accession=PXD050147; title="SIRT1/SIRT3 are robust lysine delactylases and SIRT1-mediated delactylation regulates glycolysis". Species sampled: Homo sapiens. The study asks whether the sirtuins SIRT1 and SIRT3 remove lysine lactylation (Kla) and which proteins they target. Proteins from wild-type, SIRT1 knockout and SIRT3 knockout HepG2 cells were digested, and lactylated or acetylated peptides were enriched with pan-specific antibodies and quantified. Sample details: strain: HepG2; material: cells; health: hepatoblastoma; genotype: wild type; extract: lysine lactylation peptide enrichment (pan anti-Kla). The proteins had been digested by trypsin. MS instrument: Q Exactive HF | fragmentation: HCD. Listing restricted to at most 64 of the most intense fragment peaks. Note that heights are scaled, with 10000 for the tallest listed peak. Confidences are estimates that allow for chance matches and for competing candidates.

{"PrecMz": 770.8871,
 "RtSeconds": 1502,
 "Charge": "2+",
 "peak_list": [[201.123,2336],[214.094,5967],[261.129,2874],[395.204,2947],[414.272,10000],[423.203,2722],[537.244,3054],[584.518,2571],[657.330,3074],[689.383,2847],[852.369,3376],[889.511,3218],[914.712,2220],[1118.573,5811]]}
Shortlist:
1) DLGHNDK[Lactyl]SSTPGLK (40%)
2) something else (60%)
Measured neutral mass: 1539.760 Da
Peak identities: 201.123 -> a2 | 395.204 -> a4 | 414.272 -> y4 | 423.203 -> b4 | 537.244 -> b5 | 689.383 -> y7 | 889.511 -> y8 | 1118.573 -> y10